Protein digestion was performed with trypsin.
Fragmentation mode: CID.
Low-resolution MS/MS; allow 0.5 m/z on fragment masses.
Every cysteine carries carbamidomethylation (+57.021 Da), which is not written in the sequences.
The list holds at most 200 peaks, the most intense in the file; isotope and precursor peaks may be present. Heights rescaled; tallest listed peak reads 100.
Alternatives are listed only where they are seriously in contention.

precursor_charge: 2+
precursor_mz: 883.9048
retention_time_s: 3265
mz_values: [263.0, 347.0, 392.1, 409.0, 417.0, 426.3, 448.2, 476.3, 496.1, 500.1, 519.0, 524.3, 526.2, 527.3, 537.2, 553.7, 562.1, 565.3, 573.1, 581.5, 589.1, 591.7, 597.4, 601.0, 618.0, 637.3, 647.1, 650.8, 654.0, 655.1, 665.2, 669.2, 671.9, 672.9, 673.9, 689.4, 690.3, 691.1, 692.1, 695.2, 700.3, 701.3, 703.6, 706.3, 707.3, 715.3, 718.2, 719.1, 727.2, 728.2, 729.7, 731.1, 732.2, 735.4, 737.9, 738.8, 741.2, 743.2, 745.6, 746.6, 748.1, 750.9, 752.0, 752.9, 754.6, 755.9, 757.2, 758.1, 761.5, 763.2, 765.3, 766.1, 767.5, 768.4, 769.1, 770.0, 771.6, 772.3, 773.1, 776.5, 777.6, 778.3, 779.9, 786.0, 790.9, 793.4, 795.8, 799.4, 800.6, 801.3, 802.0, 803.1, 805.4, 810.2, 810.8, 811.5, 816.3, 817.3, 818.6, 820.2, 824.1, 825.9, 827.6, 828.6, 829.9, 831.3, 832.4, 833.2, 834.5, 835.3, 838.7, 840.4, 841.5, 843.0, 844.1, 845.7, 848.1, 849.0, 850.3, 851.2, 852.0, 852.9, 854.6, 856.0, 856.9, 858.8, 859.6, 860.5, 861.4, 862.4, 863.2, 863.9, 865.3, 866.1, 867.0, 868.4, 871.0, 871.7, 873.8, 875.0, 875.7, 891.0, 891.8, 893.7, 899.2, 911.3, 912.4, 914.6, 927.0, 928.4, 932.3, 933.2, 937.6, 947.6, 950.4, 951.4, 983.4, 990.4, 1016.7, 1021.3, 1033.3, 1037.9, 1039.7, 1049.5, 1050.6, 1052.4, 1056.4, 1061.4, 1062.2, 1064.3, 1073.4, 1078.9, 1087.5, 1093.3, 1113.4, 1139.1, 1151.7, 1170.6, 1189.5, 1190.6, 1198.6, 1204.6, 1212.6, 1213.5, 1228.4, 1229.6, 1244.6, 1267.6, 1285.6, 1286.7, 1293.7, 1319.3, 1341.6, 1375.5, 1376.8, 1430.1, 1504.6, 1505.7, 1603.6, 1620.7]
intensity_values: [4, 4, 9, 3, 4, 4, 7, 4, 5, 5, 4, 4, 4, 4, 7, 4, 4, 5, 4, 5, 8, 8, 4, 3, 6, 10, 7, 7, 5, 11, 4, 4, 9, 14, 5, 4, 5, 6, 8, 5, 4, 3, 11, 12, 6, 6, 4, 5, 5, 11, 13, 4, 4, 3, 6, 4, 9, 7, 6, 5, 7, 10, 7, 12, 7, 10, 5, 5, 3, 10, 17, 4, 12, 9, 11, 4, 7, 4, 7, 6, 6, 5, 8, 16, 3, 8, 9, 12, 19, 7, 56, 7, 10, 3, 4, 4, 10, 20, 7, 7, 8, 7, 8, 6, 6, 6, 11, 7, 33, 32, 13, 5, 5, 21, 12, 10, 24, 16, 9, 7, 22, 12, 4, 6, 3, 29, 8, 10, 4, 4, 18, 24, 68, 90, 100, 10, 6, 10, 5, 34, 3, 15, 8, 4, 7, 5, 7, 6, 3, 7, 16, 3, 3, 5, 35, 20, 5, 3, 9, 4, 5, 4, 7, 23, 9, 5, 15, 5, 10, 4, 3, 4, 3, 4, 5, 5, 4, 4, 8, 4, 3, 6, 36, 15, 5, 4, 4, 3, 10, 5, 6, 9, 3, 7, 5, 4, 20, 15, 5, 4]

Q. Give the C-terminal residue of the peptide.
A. Lysine, K.

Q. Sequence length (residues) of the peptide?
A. It contains 14 residues.

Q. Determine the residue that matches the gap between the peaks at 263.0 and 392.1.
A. Difference 129.1, in line with glutamate (E) (residue mass 129.0).

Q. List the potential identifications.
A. YVEYYVDEEETSLK
How sure: firm, 99%

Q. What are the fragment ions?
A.
ion	m/z
b2	263.0
b3	392.1
y4	448.2
b4-H2O	537.2
a5	690.3
b5-H2O	700.3
y6	706.3
y6 isotope	707.3
b5	718.2
y12^2+	752.9
b6-H2O	799.4
b6	817.3
precursor-H2O^2+	875.0
b7	932.3
b7 isotope	933.2
y8	950.4
y8 isotope	951.4
y9	1049.5
y9 isotope	1050.6
b8	1061.4
y10	1212.6
y10 isotope	1213.5
y11	1375.5
y12	1504.6
y12 isotope	1505.7
b13	1620.7

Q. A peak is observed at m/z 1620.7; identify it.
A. m/z 1620.7 represents b13, namely the first 13 residues (YVEYYVDEEETSL), charge 1+.